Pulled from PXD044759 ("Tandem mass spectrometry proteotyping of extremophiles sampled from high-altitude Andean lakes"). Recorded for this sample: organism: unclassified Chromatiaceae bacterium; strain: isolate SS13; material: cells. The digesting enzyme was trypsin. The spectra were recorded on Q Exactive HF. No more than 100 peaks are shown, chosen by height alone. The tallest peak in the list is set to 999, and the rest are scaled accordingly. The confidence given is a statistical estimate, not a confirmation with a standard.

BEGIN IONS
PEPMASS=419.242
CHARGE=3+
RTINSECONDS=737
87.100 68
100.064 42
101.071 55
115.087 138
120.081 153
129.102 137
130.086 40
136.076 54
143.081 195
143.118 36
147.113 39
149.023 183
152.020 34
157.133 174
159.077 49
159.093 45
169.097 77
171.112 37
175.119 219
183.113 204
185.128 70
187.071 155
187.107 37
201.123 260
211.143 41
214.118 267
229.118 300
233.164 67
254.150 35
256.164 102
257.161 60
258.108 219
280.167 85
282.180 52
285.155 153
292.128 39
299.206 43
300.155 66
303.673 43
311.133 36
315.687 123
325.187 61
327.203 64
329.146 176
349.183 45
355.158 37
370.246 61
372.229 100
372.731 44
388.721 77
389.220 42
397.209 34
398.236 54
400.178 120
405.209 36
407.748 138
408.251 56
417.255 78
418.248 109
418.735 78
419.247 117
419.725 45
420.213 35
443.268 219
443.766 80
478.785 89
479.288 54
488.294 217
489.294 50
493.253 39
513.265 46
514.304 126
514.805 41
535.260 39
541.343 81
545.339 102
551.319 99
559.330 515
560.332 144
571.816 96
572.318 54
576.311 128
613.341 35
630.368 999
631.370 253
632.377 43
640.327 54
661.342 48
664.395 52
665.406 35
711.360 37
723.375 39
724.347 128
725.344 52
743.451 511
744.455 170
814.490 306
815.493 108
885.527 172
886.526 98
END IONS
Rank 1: LDAAAALAAANKR
Estimated probability: 99%
Share of listed intensity explained: 68%
Cleavages seen: 11 of 12
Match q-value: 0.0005
Neutral mass: 1254.704 Da
Stretches of unproven order: N11-K12
Ion assignments: y1 175.119, y3 417.255, y4 488.294, y5 559.330, y5^2 280.167, y6 630.368, y6^2 315.687, y7 743.451, y7^2 372.229, y8 814.490, y8^2 407.748, y9 885.527, y9^2 443.268, y10^2 478.785, y11^2 514.304, y12^2 571.816, b2 229.118, b3 300.155, b6 513.265, y6-NH3 613.341, a2 201.123, internal AA-CO 115.087, internal AA 143.081, internal AL-CO 157.133, internal DA-CO 159.077, internal AL 185.128, internal DA 187.071, internal AAA 214.118, internal AAL 256.164, internal DAA 258.108, internal AAAA 285.155, internal AAAL 327.203, internal DAAA 329.146, y7^2+i 372.731, y8^2+i 408.251, y9^2+i 443.766, y10^2+i 479.288, y4+i 489.294, y11^2+i 514.805, y5+i 560.332, y12^2+i 572.318, y6+i 631.370, y6+2i 632.377, y7+i 744.455, y8+i 815.493, y9+i 886.526